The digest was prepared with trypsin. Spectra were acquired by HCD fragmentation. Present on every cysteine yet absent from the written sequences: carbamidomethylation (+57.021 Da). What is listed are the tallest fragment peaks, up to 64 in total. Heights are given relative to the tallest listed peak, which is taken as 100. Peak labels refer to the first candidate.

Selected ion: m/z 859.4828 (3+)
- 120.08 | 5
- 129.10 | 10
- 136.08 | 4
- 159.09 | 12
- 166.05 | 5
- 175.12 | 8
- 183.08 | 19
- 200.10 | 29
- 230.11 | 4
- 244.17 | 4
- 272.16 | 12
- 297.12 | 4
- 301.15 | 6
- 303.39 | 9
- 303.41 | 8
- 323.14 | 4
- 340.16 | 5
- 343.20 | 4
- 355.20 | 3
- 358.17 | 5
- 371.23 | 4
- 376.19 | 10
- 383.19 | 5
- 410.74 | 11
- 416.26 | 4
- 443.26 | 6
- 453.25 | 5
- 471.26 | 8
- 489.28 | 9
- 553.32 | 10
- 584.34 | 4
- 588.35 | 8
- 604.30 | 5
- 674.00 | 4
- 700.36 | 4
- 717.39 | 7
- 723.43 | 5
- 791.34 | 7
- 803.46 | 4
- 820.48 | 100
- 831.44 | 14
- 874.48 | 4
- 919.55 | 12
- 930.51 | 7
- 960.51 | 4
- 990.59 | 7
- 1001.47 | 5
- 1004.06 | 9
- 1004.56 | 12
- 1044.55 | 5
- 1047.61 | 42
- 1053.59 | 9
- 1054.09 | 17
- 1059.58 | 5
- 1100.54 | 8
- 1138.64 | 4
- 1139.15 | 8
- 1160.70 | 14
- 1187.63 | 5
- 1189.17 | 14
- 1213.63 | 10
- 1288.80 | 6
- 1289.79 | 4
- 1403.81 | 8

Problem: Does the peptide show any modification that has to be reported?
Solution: No, nothing to report.

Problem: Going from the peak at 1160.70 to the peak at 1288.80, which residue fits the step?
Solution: Gap 128.10: lysine (K), residue mass 128.09.

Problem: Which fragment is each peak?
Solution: 175.12 [y1], 416.26 [y3], 553.32 [y4], 723.43 [y6], 820.48 [y7], 410.74 [y7^2+], 919.55 [y8], 990.59 [y9], 1047.61 [y10], 1160.70 [y11], 1288.80 [y12], 1403.81 [y13], 1004.06 [y18^2+], 1053.59 [y19^2+], 1138.64 [y21^2+], 1189.17 [y22^2+], 200.10 [b2], 301.15 [b3], 358.17 [b4], 471.26 [b5], 717.39 [b7], 803.46 [y7-17], 183.08 [b2-17], 340.16 [b4-18], 453.25 [b5-18], 700.36 [b7-17], 443.26 [a5], 230.11 [int. QT], 272.16 [int. TGI], 343.20 [int. VDK], 371.23 [int. TGIV], 120.08 [immonium F], 1004.56 [y18^2+ M+1], 1054.09 [y19^2+ M+1], 1139.15 [y21^2+ M+1]

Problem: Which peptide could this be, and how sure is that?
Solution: AQTGIVFLDEVDKIGAVPGIHQLR - 0.99

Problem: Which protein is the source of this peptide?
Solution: Caseinolytic protease chaperone subunit, isoform C (ClpX, A0A0B4LID7), residues 391 to 414.

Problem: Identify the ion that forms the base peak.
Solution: Ion: y7. m/z: 820.48. Corresponds to the last 7 residues (PGIHQLR), charge 1+.

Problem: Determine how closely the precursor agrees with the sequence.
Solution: The computed m/z is 859.4780; the error is therefore +5.6 ppm.

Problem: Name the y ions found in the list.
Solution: y1, y3, y4, y6, y7, y8, y9, y10, y11, y12, y13, y18, y19, y21 and y22.